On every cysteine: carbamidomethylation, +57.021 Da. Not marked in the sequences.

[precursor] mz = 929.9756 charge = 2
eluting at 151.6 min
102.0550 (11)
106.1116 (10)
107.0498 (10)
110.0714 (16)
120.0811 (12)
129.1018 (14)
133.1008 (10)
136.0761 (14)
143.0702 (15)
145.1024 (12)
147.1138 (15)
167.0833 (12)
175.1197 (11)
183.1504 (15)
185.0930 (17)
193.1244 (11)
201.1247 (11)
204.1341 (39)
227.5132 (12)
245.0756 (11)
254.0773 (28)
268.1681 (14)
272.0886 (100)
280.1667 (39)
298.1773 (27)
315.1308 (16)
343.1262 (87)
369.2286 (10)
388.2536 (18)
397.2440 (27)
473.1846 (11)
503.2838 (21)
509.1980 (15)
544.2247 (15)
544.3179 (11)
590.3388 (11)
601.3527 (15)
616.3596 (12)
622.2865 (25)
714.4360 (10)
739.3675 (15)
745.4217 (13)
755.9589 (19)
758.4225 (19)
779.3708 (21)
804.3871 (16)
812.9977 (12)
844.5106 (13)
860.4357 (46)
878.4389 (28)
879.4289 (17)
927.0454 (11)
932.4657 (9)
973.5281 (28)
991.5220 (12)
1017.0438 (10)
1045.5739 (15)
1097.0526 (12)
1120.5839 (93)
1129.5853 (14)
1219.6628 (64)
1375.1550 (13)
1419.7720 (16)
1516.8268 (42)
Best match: [Formyl]-ENAPSIVFIDEIDAIGK
How sure: 90%
Monoisotopic mass: 1857.9360 Da; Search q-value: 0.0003; Taxon: Saccharomyces cerevisiae; Precursor neutral mass: 1857.937 Da
Interpreted peaks:
102.0550 (11) <imm. E>
106.1116 (10) <?>
107.0498 (10) <?>
110.0714 (16) <?>
120.0811 (12) <imm. F>
129.1018 (14) <y_1-H2O>
133.1008 (10) <?>
136.0761 (14) <?>
143.0702 (15) <?>
145.1024 (12) <?>
147.1138 (15) <y_1>
167.0833 (12) <internal PS-H2O>
175.1197 (11) <?>
183.1504 (15) <?>
185.0930 (17) <internal PS>
193.1244 (11) <?>
201.1247 (11) <internal SI>
204.1341 (39) <y_2>
227.5132 (12) <?>
245.0756 (11) <internal DE>
254.0773 (28) <b_2-H2O>
268.1681 (14) <?>
272.0886 (100) <b_2>
280.1667 (39) <internal PSI-H2O>
298.1773 (27) <internal PSI>
315.1308 (16) <a_3>
343.1262 (87) <b_3>
369.2286 (10) <?>
388.2536 (18) <y_4>
397.2440 (27) <internal PSIV>
473.1846 (11) <?>
503.2838 (21) <y_5>
509.1980 (15) <b_5-H2O>
544.2247 (15) <?>
544.3179 (11) <internal PSIVF>
590.3388 (11) <?>
601.3527 (15) <?>
616.3596 (12) <y_6>
622.2865 (25) <b_6-H2O>
714.4360 (10) <?>
739.3675 (15) <b_7>
745.4217 (13) <y_7>
755.9589 (19) <?>
758.4225 (19) <?>
779.3708 (21) <?>
804.3871 (16) <?>
812.9977 (12) <?>
844.5106 (13) <?>
860.4357 (46) <y_8>
878.4389 (28) <?>
879.4289 (17) <?>
927.0454 (11) <?>
932.4657 (9) <?>
973.5281 (28) <y_9>
991.5220 (12) <?>
1017.0438 (10) <?>
1045.5739 (15) <?>
1097.0526 (12) <?>
1120.5839 (93) <y_10>
1129.5853 (14) <?>
1219.6628 (64) <y_11>
1375.1550 (13) <?>
1419.7720 (16) <y_13>
1516.8268 (42) <y_14>

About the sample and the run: The biological material was derived from Saccharomyces cerevisiae. Conditions of this sample: material: mitochondria. Digest: trypsin. MS/MS acquired on Orbitrap Exploris 480.